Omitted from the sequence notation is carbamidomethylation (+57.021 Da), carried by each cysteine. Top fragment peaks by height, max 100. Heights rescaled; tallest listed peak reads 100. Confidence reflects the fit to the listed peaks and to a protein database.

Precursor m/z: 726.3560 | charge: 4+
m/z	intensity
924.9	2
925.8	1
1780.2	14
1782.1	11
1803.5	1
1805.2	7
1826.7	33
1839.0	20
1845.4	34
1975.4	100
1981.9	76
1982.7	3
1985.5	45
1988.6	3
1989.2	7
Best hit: LMDRPSPEPERPPDTEPLESPQQEK
Certainty: low
Neutral mass: 2901.395 Da
Identified fragments: -

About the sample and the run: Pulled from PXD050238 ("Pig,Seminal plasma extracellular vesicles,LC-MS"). Species of origin: Sus scrofa domesticus. Experimental condition: strain: Yorkshire; material: seminal plasma extracellular vesicles; extract: ultracentrifugation-isolated vesicles, urea lysis, FASP trypsin digest. The protein sample was treated with trypsin for digestion. Which instrument and fragmentation? Orbitrap Fusion and HCD. Expect fragment mass errors of up to 0.5 m/z.